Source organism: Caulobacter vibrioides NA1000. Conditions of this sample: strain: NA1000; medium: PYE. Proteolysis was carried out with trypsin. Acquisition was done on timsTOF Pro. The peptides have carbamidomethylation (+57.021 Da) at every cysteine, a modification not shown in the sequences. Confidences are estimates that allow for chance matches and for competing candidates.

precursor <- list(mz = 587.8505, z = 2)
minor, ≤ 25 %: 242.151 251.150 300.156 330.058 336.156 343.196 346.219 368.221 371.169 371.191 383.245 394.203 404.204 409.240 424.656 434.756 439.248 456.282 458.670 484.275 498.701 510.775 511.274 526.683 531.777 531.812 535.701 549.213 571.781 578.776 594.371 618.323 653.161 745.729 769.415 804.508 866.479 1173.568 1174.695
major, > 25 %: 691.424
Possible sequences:
- IEGAIPPPPKR | high
Modified residues: none
Molecular formula: C54H91N15O14
Precursor mass error: -0.5 ppm
Matched intensity: 66%
Cleavages seen: 4 of 10
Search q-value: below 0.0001
From protein: Phosphonates transport system permease protein phnE (CCNA_00368, A0A0H3C553)
Position in protein: 8-18
Protein's organism: Caulobacter vibrioides
Residues whose order the peaks leave open: I1-G3, P7-R11
Fragment matches:
ion	m/z
y5	594.371
y6	691.424
y6^2	346.219
y7	804.508
b3	300.156
b4	371.191
b5	484.275
y3-17	383.245
a4	343.196
a5	456.282
parent	1174.695
int GAI	242.151